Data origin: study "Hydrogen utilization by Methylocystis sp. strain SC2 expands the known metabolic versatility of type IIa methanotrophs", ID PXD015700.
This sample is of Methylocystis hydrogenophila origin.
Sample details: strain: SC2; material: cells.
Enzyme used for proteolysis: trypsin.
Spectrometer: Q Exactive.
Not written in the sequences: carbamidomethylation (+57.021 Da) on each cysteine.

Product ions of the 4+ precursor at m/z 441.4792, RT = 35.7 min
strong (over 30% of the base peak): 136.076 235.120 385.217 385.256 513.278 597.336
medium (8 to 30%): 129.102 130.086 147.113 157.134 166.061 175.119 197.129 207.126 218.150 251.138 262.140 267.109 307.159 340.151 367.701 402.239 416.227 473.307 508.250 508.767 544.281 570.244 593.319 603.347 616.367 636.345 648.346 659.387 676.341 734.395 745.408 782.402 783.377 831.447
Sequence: RIDQYAANPHPDPIR (99%)
Modifications: none | Elemental formula: C77H119N25O23 | Theoretical neutral mass: 1761.8911 Da | Precursor mass error: -1.9 ppm | Share of listed intensity explained: 62% | Bonds covered: 9 of 14 | Protein: NADH-quinone oxidoreductase subunit F (nuoF, A0ABX6EIA7) | Observed mass: 1761.888 Da
Peak annotations:
136.08	immonium Y
513.28	b4
597.34	y5
385.26	y3
385.22	b3
235.12	internal PH
416.23	y7++
175.12	y1
676.34	b5
544.28	y10++
508.77	y9++
367.70	y6++
831.45	y7
648.35	a5
207.13	internal PH-CO
734.40	y6